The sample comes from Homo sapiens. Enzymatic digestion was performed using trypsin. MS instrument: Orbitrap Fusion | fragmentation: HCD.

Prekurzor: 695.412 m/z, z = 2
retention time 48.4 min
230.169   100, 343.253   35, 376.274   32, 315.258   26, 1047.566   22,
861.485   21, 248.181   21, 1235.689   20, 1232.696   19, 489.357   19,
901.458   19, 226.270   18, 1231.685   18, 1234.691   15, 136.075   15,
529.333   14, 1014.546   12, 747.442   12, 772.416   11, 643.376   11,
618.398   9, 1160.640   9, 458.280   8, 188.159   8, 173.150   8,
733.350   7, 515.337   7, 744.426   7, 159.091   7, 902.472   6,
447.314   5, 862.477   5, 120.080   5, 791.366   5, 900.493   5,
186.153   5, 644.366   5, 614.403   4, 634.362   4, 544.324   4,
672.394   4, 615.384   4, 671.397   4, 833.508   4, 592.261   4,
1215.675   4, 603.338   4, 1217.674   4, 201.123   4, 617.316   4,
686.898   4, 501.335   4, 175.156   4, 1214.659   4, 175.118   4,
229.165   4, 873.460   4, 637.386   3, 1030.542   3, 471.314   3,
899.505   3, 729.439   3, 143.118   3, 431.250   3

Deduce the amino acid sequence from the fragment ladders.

The neutral mass is 1388.809 Da for the 2+ precursor at m/z 695.412.

We read the y series from the C-terminus, starting from water plus a proton (19.018):
y1 376.274: +357.256 = K(+229.16)
y2 489.357: +113.083 = L/I
y3 618.398: +129.041 = E
y4 747.442: +129.044 = E
y5 861.485: +114.043 = N
y6 1047.566: +186.081 = W
Subtracting the last y ion from MH+: 342.25 = L/I with the terminal +229.16

b ions in order from the N-terminus, measured from a proton (1.007):
b1 343.253: +342.246 = L/I with the terminal +229.16
b2 529.333: +186.080 = W
b3 643.376: +114.043 = N
b4 772.416: +129.040 = E
b5 901.458: +129.042 = E
b6 1014.546: +113.088 = L/I
From the final b ion to the whole peptide (MH+ minus water): 357.26 = K(+229.16)

The sequence assigned to this spectrum is [+229.1629]-LWNEELK[+229.1629], and its computed mass is 1388.807 Da. The mass differences alone cannot distinguish L from I.

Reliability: 0.99
Matched peaks: whole tag 230.169 | b1 343.253 | y1 376.274 | a1 315.258 | y6 1047.566 | y5 861.485 | y2 489.357 | b5 901.458 | b2 529.333 | b6 1014.546 | y4 747.442 | b4 772.416 | b3 643.376 | y3 618.398 | a4 744.426 | Imm-W 159.091 | a3 615.384 | parent-NH3 2+ 686.898 | a2 501.335 | a5 873.460 | y6-NH3 1030.542 | y4-H2O 729.439 | y5 2+ 431.250